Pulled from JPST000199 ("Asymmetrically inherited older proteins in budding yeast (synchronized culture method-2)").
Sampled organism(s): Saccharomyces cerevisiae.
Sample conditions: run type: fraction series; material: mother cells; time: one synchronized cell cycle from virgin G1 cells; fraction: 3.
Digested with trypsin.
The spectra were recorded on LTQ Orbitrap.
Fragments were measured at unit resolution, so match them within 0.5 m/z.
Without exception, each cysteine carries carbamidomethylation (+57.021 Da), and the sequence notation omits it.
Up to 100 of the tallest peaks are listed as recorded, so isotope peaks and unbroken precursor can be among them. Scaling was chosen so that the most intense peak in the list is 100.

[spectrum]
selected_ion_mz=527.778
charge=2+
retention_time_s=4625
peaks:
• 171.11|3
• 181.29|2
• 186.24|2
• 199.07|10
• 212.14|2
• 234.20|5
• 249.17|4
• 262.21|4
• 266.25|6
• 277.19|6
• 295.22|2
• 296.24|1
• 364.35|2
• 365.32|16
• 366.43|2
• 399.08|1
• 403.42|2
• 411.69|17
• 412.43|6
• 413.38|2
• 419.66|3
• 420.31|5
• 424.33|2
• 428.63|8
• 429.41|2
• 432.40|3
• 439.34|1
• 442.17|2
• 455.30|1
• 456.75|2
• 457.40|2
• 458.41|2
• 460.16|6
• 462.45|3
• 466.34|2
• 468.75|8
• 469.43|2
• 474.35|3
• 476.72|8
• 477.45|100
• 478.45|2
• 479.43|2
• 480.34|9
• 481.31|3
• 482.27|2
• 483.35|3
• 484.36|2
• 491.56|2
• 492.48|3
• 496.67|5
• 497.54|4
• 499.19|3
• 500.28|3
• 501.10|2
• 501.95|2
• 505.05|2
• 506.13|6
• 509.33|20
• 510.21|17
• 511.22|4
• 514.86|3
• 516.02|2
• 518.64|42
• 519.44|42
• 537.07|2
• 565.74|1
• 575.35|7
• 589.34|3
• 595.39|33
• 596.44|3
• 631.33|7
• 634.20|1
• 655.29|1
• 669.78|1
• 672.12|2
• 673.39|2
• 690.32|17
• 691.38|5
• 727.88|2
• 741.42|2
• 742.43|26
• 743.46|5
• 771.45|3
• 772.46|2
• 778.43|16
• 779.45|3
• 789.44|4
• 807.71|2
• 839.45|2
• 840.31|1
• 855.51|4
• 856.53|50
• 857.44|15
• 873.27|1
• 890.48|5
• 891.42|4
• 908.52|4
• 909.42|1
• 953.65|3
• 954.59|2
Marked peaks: 266.25: y2, 365.32: y3, 480.34: y4, 595.39: y5, 742.43: y6, 856.53: y7, 477.45: y8²⁺, 199.07: b2, 460.16: b4, 575.35: b5, 690.32: b6, 789.44: b7, 249.17: y2-NH3, 771.45: b7-H2O, 171.11: a2, 518.64: prec-H2O²⁺, 366.43: y3 isotope, 481.31: y4 isotope, 596.44: y5 isotope, 691.38: b6 isotope, 743.46: y6 isotope, 857.44: y7 isotope
Interpretation: TPNFDDVLK[Label:13C(6)] (99%)
Modified residues: a heavy SILAC label on K9 | Formula: C41[13C]6H73N11O16 | Calculated monoisotopic mass: 1053.5438 Da | Backbone bonds with an ion: 7 of 8 | From protein: Cytochrome b-c1 complex subunit Rieske, mitochondrial (RIP1, P08067) | Position in protein: 36-44 | Observed mass: 1053.541 Da